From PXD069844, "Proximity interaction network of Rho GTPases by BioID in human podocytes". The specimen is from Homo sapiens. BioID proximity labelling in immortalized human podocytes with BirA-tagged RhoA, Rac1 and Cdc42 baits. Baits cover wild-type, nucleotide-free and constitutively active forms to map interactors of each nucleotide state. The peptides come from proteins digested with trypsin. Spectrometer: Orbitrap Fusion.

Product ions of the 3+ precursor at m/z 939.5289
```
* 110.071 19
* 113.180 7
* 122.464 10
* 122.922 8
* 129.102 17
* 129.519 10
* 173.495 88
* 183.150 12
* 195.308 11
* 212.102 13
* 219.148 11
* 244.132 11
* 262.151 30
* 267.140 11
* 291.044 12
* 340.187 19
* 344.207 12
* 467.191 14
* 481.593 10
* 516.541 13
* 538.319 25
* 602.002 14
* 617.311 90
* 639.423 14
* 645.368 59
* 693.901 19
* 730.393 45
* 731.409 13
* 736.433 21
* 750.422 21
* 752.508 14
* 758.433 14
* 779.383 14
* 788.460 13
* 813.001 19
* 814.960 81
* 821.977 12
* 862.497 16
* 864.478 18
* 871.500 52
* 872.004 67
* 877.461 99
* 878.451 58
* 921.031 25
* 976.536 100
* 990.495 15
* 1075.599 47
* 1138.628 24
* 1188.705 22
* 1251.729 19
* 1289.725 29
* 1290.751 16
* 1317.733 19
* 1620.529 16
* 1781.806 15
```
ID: KAQLVVIAHDVDPIELVVFLPALC[+58.0055]R - 99%
Chemical formula: C130H214N32O35S; Calculated monoisotopic mass: 2815.5670 Da; Intensity explained: 58%; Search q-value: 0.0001; Protein's organism: Homo sapiens; Neutral mass: 2815.565 Da
Peak identities: imm(H) 110.071; int(PIE) 340.187; int(HDVD) 467.191; b10 2+ 538.319; y5 617.311; b6 639.423; b12 2+ 645.368; b13 2+ 693.901; y6 730.393; b7 752.508; b15 2+ 814.960; b16-H2O 2+ 862.497; b16 2+ 871.500; b16 2+ 13C 872.004; y7 877.461; b17 2+ 921.031; y8 976.536; y9 1075.599; b12 1289.725; y11 1317.733